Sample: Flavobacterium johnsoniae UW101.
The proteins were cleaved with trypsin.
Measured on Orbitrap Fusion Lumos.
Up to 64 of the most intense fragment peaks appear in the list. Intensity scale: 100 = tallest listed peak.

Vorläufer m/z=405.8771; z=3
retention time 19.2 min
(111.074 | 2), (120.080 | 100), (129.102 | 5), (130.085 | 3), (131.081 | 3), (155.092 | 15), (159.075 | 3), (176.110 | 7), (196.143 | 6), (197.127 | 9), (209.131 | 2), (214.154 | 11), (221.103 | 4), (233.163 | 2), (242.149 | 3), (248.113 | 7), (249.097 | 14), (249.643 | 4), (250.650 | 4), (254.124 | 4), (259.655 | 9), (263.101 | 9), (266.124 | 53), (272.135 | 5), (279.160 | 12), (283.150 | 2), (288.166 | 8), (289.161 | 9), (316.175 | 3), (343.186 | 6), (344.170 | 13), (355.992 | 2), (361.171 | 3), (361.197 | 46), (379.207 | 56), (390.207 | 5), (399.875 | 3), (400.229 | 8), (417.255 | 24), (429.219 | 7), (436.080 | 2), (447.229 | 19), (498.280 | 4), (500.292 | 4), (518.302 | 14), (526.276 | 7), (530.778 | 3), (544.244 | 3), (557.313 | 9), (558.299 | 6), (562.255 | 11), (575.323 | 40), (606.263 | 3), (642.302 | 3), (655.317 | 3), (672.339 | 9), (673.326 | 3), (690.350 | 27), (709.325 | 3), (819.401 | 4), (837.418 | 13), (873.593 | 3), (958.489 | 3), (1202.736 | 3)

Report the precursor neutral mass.
Applying (m/z − 1.00728) × 3 yields 1214.609 Da.

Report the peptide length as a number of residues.
It has 10 residues.

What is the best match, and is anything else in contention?
HQIFDGTNRK - 99%

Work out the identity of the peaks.
120.080 imm F | 129.102 y1-H2O | 130.085 y1-NH3 | 131.081 internal GT-CO | 159.075 internal GT | 209.131 y3++ | 214.154 internal QI-CO | 242.149 internal QI | 248.113 b2-H2O | 249.097 b2-NH3 | 250.650 y4-H2O++ | 259.655 y4++ | 263.101 internal FD | 266.124 b2 | 279.160 y5-H2O++ | 288.166 y5++ | 361.197 b3-H2O | 379.207 b3 | 399.875 prec-H2O+++ | 400.229 y3-NH3 | 417.255 y3 | 429.219 internal GTNR | 498.280 a4 | 500.292 y4-H2O | 518.302 y4 | 526.276 b4 | 530.778 y9-H2O++ | 557.313 y5-H2O | 558.299 y5-NH3 | 575.323 y5 | 672.339 y6-H2O | 673.326 y6-NH3 | 690.350 y6 | 819.401 y7-H2O | 837.418 y7

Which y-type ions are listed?
y3, y4, y5, y6 and y7.

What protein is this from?
D-lactate dehydrogenase (Cytochrome) (Fjoh_4811, A5FAF2), residues 949 to 958.

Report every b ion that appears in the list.
b2, b3 and b4.